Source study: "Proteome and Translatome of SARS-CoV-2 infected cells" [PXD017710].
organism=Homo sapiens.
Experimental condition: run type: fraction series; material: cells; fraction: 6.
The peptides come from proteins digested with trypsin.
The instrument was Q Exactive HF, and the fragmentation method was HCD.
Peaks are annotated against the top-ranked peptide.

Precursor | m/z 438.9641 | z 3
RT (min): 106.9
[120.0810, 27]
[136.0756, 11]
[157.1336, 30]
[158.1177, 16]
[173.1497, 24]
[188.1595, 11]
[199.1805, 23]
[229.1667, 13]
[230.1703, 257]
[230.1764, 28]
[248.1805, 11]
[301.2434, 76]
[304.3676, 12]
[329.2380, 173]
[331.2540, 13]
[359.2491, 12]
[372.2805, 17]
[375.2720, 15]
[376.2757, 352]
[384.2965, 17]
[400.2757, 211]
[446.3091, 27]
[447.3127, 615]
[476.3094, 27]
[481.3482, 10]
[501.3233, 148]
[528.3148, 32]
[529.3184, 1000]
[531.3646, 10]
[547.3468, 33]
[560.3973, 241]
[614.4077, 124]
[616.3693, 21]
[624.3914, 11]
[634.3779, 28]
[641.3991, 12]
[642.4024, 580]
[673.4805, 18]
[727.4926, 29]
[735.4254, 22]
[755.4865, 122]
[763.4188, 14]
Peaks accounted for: 376.28 y1+ +K(tmt); 447.31 y2+ +A; 560.40 y3+ +L; 673.48 y4+ +L; 329.24 b1+ +(tmt)-V; 400.28 b2+ +A; 529.32 b3+ +E; 642.40 b4+ +L; 755.49 b5+ +L; 359.25 y1-NH3+; 624.39 b4-H2O+; 301.24 a1+; 372.28 a2+; 501.32 a3+; 614.41 a4+; 727.49 a5+; 230.17 cleaved tag
Candidates:
1. (tmt)-VAELLLAK(tmt) (99%)
Chemical formula: C56[13C]8H113N11[15N]2O15
Calculated mass: 1313.8688 Da
Mass error: +1.3 ppm
From protein: Queuosine 5'-phosphate N-glycosylase/hydrolase (QNG1, Q5T6V5)
Location: 31-38
Neutral mass: 1313.870 Da
Residues whose order the peaks leave open: none